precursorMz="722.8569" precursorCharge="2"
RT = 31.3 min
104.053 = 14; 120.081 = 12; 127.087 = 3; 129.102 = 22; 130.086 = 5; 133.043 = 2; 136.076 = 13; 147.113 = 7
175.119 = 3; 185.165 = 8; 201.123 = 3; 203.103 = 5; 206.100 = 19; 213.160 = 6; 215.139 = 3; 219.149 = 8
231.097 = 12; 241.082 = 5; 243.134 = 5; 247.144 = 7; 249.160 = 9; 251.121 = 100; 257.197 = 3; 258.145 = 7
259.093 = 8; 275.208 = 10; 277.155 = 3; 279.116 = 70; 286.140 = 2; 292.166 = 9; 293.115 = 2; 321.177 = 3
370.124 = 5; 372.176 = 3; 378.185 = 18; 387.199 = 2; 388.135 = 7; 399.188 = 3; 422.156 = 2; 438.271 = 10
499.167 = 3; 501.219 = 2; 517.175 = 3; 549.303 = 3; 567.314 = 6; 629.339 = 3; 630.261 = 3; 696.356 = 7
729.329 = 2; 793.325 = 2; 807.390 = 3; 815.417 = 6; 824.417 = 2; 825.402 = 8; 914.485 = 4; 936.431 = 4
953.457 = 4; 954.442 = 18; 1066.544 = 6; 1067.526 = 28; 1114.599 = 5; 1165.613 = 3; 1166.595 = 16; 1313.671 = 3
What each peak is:
147.113  y1
275.208  y2
438.271  y3
567.314  y4
696.356  y5
825.402  y6
954.442  y7
1067.526  y8
1166.595  y9
1313.671  y10
279.116  b2
378.185  b3
129.102  y1-H2O
130.086  y1-NH3
257.197  y2-H2O
549.303  y4-H2O
807.390  y6-H2O
936.431  y7-H2O
251.121  a2
185.165  int(VL-CO)
213.160  int(VL)
215.139  int(LE-CO)
219.149  int(FV-CO)
231.097  int(EQ(deam)-CO)
241.082  int(EQ(deam)-H2O)
243.134  int(LE)
247.144  int(FV)
259.093  int(EQ(deam))
292.166  int(YK)
293.115  int(EY)
370.124  int(EQ(deam)E-H2O)
372.176  int(LEQ(deam))
388.135  int(EQ(deam)E)
422.156  int(EEY)
501.219  int(LEQ(deam)E)
517.175  int(EQ(deam)EE)
104.053  imm(M)
120.081  imm(F)
136.076  imm(Y)
Rank 1: MFVLEQ(deam)EEYKK - 0.99
Calculated monoisotopic mass: 1443.6956 Da
Precursor error: +2.5 ppm
Explained intensity: 82%
Cleavages seen: 10 of 10
Observed mass: 1443.699 Da

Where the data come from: Material from Homo sapiens was analysed. Which fragmentation method? HCD.